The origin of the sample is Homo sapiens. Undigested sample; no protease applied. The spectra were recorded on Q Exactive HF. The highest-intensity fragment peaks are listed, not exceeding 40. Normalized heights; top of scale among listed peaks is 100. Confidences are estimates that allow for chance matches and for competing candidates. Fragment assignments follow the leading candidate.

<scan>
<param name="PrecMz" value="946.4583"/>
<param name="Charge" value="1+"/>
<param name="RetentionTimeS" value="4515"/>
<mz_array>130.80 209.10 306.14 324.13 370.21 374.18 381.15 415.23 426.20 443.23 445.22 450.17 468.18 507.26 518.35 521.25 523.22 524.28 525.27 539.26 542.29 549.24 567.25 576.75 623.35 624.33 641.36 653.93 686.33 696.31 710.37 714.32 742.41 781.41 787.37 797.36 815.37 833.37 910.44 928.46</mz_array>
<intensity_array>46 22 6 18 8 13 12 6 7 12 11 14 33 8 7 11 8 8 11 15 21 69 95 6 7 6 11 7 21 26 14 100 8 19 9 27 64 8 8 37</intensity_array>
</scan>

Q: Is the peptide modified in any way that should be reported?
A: Modifications to report: none.

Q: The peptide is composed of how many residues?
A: 9 residues.

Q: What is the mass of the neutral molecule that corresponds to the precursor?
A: 945.451 Da, where the mass equals 1 times (m/z − 1.00728).

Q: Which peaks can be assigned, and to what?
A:
mz,ion
209.10,b2 +AH
324.13,b3 +D
381.15,b4 +G
468.18,b5 +S
567.25,b6 +V
714.32,b7 +F
815.37,b8 +T
450.17,b5-H2O
549.24,b6-H2O
696.31,b7-H2O
797.36,b8-H2O
539.26,a6
686.33,a7
787.37,a8
928.46,prec-H2O

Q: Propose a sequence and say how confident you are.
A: AHDGSVFTL
Assignment confidence: 0.90

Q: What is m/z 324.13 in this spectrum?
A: That peak, m/z 324.13, is b3: the first 3 residues (AHD), charge 1+.

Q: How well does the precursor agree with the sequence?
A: Error -4.8 ppm vs. calculated m/z 946.4629.